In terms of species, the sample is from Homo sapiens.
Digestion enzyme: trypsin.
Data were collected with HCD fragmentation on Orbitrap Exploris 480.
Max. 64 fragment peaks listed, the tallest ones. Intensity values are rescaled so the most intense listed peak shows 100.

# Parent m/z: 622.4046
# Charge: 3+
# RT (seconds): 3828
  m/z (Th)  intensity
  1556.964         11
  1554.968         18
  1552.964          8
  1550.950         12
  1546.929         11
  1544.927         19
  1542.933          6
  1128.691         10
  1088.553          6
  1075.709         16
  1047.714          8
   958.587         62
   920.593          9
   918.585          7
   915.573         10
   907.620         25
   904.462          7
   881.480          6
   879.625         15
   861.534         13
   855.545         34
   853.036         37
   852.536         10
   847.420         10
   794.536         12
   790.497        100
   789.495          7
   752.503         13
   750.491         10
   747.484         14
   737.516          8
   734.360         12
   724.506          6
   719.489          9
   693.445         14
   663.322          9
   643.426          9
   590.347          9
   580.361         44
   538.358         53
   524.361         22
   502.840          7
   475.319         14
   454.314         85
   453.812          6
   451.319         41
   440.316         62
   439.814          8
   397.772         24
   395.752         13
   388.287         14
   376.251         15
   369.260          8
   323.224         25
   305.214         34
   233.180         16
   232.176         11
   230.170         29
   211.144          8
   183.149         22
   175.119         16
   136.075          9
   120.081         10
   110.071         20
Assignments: [(183.149, "internal-LP-CO"), (211.144, "internal-LP"), (305.214, "whole tag"), (369.260, "b1 2+"), (395.752, "y4 2+"), (397.772, "b2 2+"), (451.319, "y1"), (454.314, "b3 2+"), (502.840, "b4 2+"), (538.358, "b5 2+"), (580.361, "y2"), (643.426, "b7 2+"), (693.445, "y3"), (737.516, "b1"), (790.497, "y4"), (794.536, "b2"), (861.534, "y5"), (879.625, "a3"), (907.620, "b3"), (958.587, "y6"), (1047.714, "a5"), (1075.709, "b5"), (1128.691, "y8")]
Possible sequences:
- [TMTpro]-K[TMTpro]GLPAPIEK[TMTpro] (very strong)
Modifications: a TMTpro tag on the N-terminus, a TMTpro tag on K1 and a TMTpro tag on K9
Monoisotopic mass: 1864.1968 Da
Mass error: -2.6 ppm
Explained intensity: 52%
Backbone bonds with an ion: 8 of 8
Protein's organism: Homo sapiens